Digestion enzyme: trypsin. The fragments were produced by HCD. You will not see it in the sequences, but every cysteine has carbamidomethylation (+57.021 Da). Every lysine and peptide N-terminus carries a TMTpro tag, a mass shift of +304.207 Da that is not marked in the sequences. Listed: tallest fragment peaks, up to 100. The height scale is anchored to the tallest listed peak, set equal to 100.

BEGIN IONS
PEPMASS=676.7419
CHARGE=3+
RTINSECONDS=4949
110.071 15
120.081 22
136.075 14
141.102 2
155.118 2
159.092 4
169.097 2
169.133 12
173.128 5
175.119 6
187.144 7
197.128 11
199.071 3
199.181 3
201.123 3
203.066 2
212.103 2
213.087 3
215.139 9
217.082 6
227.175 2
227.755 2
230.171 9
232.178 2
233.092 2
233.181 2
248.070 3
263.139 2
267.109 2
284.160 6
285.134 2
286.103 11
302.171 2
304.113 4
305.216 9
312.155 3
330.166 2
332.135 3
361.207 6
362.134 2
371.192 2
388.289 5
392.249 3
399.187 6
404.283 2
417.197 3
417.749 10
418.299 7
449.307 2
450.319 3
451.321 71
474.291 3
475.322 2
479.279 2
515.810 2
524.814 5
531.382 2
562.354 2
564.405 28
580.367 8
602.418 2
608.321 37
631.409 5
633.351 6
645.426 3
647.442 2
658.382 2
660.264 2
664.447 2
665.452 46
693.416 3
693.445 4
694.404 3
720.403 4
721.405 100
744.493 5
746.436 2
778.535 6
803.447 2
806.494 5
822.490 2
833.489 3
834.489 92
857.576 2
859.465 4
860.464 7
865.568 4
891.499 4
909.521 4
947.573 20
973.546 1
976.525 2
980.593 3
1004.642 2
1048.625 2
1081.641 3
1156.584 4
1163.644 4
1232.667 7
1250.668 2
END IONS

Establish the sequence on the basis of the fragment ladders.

A precursor at m/z 676.7419 with charge 3+ means a neutral mass of 2027.204 Da.

y ladder, read from the C-terminal end, beginning with water plus a proton (19.018):
y1 451.321: +432.303 = K(+304.21)
y2 564.405: +113.084 = L/I
y3 665.452: +101.047 = T
y4 778.535: +113.083 = L/I
y5 865.568: +87.033 = S
y6 980.593: +115.025 = D
y7 1081.641: +101.048 = T
Going from the last y ion to the whole peptide (MH+): 946.57 = a stretch of undetermined residues

b-ion series, N-terminus onward, starting at 1.007 (a proton):
b1 392.249: +391.242 = S with the terminal +304.21
b2 479.279: +87.030 = S
b3 608.321: +129.042 = E
b4 721.405: +113.084 = L/I
b5 834.489: +113.084 = L/I
b6 947.573: +113.084 = L/I
b7 1048.625: +101.052 = T
b8 1163.644: +115.019 = D

The peptide in the match is SSELIITDSITLK, at 2027.201 Da by calculation. Telling L from I takes more than these masses.

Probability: 0.99
Annotation: y1 = 451.321 | y2 = 564.405 | y3 = 665.452 | y4 = 778.535 | y5 = 865.568 | y6 = 980.593 | y7 = 1081.641 | b1 = 392.249 | b2 = 479.279 | b3 = 608.321 | b4 = 721.405 | b5 = 834.489 | b6 = 947.573 | b7 = 1048.625 | b8 = 1163.644 | y3-H2O = 647.442 | b9-H2O = 1232.667 | a5 = 806.494 | SI-CO internal = 173.128 | IT-CO internal = 187.144 | IT-H2O internal = 197.128 | SE-H2O internal = 199.071 | LI-CO internal = 199.181 | SI internal = 201.123 | DS internal = 203.066 | IT internal = 215.139 | SE internal = 217.082 | LI internal = 227.175 | SIT-H2O internal = 284.160 | TDS-H2O internal = 286.103 | SIT internal = 302.171 | TDS internal = 304.113 | SEL-H2O internal = 312.155 | SEL internal = 330.166 | ITDS internal = 417.197 | tag ion = 305.216